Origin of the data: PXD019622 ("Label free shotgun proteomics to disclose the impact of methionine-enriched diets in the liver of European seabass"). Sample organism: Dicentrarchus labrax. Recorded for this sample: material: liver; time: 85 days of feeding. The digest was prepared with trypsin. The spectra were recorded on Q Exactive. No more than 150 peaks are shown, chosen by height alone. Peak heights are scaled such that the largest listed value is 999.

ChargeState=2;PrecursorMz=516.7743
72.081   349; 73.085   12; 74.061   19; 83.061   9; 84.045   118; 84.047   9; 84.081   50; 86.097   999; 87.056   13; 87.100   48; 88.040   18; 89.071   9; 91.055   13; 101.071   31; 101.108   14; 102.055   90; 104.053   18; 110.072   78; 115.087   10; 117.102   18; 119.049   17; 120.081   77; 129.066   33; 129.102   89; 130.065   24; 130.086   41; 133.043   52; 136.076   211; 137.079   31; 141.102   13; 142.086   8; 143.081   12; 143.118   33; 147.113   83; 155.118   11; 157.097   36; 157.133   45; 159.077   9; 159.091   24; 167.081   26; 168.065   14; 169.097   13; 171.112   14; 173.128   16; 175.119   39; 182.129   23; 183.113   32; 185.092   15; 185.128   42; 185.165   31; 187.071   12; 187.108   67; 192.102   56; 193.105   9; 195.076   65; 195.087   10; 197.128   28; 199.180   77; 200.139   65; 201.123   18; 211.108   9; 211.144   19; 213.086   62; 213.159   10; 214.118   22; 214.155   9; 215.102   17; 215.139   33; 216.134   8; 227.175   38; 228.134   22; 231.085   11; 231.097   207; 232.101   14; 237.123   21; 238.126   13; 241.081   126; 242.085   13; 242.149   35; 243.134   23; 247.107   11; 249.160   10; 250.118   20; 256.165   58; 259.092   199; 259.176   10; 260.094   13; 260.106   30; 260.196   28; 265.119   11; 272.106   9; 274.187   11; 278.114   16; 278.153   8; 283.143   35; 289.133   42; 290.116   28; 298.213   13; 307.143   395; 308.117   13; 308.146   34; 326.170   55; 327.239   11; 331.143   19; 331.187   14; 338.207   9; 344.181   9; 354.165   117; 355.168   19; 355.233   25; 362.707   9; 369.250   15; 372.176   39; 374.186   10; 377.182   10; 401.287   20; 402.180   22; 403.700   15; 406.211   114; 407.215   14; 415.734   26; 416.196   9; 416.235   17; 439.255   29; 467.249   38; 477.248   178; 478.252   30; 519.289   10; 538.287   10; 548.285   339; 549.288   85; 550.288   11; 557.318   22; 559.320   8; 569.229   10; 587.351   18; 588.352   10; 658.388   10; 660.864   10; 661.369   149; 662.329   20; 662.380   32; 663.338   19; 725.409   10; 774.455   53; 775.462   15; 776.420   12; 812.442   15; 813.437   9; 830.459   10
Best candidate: EELLAAVC(+57.02)K 99%
Monoisotopic mass: 1031.5321 Da
Error: +1.9 ppm
Matched intensity: 69%
Backbone bonds with an ion: 7 of 8
Organism: Dicentrarchus labrax
Precursor neutral mass: 1031.534 Da
Assignments: imm V 72.081; imm V iso1 73.085; imm E-H2O 84.045; imm K-NH3 84.081; imm L/I 86.097; imm L/I iso1 87.100; imm K 101.108; a1 102.055; int(AA-CO) 115.087; y1-H2O 129.102; y1-NH3 130.086; imm C(cam) 133.043; int(AA) 143.081; int(AV-CO) 143.118; y1 147.113; int(LA-CO) 157.133; int(AV) 171.112; int(LA) 185.128; int(LL-CO) 199.180; int(EL-CO) 215.139; int(LL) 227.175; a2 231.097; a2 iso1 232.101; b2-H2O 241.081; b2-H2O iso1 242.085; int(AAV) 242.149; int(EL) 243.134; int(LAA) 256.165; b2 259.092; b2 iso1 260.094; int(VC(+57.02)) 260.106; y2-H2O 289.133; y2-NH3 290.116; int(LLA) 298.213; y2 307.143; y2 iso1 308.146; int(AVC(+57.02)) 331.143; y6 2+ 331.187; a3 344.181; b3-H2O 354.165; b3-H2O iso1 355.168; int(LAAV) 355.233; int(LLAA) 369.250; b3 372.176; int(AAVC(+57.02)) 402.180; y3 406.211; y3 iso1 407.215; b4-H2O 467.249; y4 477.248; y4 iso1 478.252; b5-H2O 538.287; y5 548.285; y5 iso1 549.288; y5 iso2 550.288; y6 661.369; y7 774.455; y7 iso1 775.462